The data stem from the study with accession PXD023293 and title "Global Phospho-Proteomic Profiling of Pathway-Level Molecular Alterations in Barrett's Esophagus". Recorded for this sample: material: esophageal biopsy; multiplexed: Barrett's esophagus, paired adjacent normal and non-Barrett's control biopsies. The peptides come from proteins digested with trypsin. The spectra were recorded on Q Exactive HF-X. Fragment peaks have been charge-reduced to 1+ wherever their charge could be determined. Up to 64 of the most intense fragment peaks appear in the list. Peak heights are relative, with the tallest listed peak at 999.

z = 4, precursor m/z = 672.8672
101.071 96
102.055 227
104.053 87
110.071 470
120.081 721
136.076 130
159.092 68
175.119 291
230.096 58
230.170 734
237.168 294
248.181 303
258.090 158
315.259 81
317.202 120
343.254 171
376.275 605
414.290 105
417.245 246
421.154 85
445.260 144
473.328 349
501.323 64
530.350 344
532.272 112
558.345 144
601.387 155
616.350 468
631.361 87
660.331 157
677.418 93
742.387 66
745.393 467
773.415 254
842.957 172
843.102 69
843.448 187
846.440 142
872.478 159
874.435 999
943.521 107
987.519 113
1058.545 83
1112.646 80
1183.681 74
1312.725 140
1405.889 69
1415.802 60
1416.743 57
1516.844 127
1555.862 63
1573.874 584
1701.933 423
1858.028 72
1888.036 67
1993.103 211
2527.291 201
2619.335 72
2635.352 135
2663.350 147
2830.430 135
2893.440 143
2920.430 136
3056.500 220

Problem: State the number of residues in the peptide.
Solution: Residues: 20.

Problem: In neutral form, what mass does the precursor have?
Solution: Mass (neutral) 2687.440 Da, computed as (m/z − 1.00728) × 4.

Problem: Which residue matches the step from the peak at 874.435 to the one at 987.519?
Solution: They sit 113.084 apart, and that matches leucine or isoleucine (L/I) (residue mass 113.084).

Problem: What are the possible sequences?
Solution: [+229.1629]-IASDEEIQGTK[+229.1629]DAVIQDLER (confidence 99%)

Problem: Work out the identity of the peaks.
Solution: 175.119 y1; 417.245 y3; 532.272 y4; 660.331 y5; 773.415 y6; 872.478 y7; 943.521 y8; 1058.545 y9; 1415.802 y10; 1516.844 y11; 1573.874 y12; 1701.933 y13; 343.254 b1; 414.290 b2; 501.323 b3; 616.350 b4; 745.393 b5; 874.435 b6; 987.519 b7; 1555.862 y12-H2O; 842.957 y13-NH3^2; 315.259 a1; 473.328 a3; 846.440 a6; 631.361 int(GTK[+229.1629]D); 101.071 Q immonium; 102.055 E immonium; 230.170 cleaved tag

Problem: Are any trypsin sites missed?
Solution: 1 skipped, after K11.

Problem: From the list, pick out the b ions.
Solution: b1, b2, b3, b4, b5, b6 and b7.

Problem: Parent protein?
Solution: Palladin (PALLD, Q8WX93), residues 891 to 910.